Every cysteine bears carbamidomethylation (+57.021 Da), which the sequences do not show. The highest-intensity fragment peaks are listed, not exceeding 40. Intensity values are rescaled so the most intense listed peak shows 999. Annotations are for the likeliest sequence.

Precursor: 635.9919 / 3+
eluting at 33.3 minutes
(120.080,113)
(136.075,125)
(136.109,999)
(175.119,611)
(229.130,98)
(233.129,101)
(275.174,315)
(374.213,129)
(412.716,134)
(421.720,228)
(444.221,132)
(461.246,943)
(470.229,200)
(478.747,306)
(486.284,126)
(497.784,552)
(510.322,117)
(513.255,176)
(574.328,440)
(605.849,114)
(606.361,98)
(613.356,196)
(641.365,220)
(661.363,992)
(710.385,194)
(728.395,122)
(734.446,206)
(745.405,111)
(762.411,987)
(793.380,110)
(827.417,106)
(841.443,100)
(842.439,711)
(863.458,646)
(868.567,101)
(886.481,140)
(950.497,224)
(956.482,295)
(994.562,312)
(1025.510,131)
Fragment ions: 136.109 = a1, 175.119 = y1, 229.130 = y2-NH3, 374.213 = y3, 412.716 = b7-H2O(2+), 421.720 = b7(2+), 444.221 = y4-NH3, 461.246 = y4, 470.229 = b8-NH3(2+), 478.747 = b8(2+), 510.322 = b4, 513.255 = b9-H2O(2+), 574.328 = y5, 641.365 = b5, 661.363 = y6, 710.385 = b6-H2O, 728.395 = b6, 762.411 = y7, 842.439 = b7, 863.458 = y8, 950.497 = y9, 956.482 = b8, 1025.510 = b9-H2O
Candidates:
- [Dimethyl:2H(4)]-MK[Dimethyl:2H(4)]EGMSNNSTTSISQAR, probable, 90%
Molecular formula: C75H124[2H]8N24O29S2
Monoisotopic mass: 1904.9536 Da
Precursor error: +0.2 ppm
Explained intensity: 76%
Bond coverage: 12 of 16
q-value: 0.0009
Protein: Guanine nucleotide-binding protein G(I)/G(S)/G(O) subunit gamma-4 (Gng4, P50153)
Residues: 1-17
Taxon: Mus musculus
Neutral mass: 1904.954 Da
Order not shown by the fragments: M1-G4, Q15-A16

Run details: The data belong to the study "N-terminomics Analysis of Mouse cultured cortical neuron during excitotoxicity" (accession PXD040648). Source species: Mus musculus. Sample conditions: strain: C57BL/6; material: primary cortical neurons (embryonic, 7 days in vitro); medium: neurobasal medium with B27; extract: N-terminal peptide enrichment (TAILS); fraction: fraction 2. Proteins were digested with trypsin. Fragmentation was carried out by HCD, with LTQ Orbitrap as the instrument.